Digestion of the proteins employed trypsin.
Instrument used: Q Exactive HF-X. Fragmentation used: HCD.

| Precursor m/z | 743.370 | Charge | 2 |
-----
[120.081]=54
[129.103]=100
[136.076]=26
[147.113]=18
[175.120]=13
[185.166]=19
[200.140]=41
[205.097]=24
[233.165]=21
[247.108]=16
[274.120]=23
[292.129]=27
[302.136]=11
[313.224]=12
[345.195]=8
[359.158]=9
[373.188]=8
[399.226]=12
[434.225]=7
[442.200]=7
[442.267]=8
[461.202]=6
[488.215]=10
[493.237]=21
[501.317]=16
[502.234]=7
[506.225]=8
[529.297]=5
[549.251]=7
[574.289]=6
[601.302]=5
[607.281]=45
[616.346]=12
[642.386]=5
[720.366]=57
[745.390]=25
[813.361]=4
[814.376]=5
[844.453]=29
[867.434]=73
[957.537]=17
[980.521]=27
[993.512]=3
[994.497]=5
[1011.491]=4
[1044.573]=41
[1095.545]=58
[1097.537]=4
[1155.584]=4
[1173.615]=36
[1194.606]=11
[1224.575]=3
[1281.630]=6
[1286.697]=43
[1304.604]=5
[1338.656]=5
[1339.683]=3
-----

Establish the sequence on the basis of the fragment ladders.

Converting the precursor at m/z 743.370 (2+) to neutral mass gives 1484.725 Da.

The y series goes from the C-terminus, and its starting value is water plus a proton (19.018):
y1 175.120: +156.102 = R
y? 493.237: +318.117 = unidentified residues
y? 607.281: +114.044 = N
y? 720.366: +113.085 = L/I
y? 867.434: +147.068 = F
y? 980.521: +113.087 = L/I
y? 1095.545: +115.024 = D
y? 1194.606: +99.061 = V
y? 1281.630: +87.024 = S
y? 1338.656: +57.026 = G
Delta (MH+ - last y): 147.08 = F

b series | from N-terminus | start H+ (1.007):
b2 205.097: +204.090 = a gap that fits F + G (order open)
b3 292.129: +87.032 = S
b5 506.225: +214.096 = a gap that fits D + V (order open)
b? 993.512: +487.287 = unidentified residues

These steps get as far as FGSVDLFLN{318.117}R, leaving the gaps open. Any L could be I.

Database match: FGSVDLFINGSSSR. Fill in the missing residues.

318.117 = GSSS (calculated 318.118)
Peptide mass: 1484.726 Da (calculated).

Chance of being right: 99%
Peak assignments:
- 120.081: imm. F
- 175.120: y(1)
- 205.097: b(2)
- 274.120: b(3)-H2O
- 292.129: b(3)
- 302.136: int(SVD)
- 359.158: int(GSVD)
- 373.188: b(4)-H2O
- 434.225: y(8)++
- 488.215: b(5)-H2O
- 493.237: y(5)
- 506.225: b(5)
- 601.302: b(6)-H2O
- 607.281: y(6)
- 720.366: y(7)
- 867.434: y(8)
- 980.521: y(9)
- 993.512: b(9)
- 1095.545: y(10)
- 1194.606: y(11)
- 1224.575: b(12)
- 1281.630: y(12)
- 1338.656: y(13)